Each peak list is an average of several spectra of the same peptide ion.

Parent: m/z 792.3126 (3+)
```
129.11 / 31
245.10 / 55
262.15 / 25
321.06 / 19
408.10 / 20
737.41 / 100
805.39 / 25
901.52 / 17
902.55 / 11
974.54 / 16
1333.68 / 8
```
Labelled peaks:
* 245.10 = b2
* 262.15 = y2
* 321.06 = y5++
* 408.10 = b3
* 737.41 = y6
* 1333.68 = y11
Assignment: DEYC[+57.0215]C[+57.0215]VGSAANNC[+57.0215]HPTNYSR
Match confidence: 0.90
Elemental formula: C94H139N31O36S3; Explained intensity: 70%; Backbone bonds with an ion: 6 of 19; Protein's organism: Zea mays

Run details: The sample is from Zea mays. The peptide ions were fragmented by HCD. Fragments were measured at unit resolution, so match them within 0.5 m/z.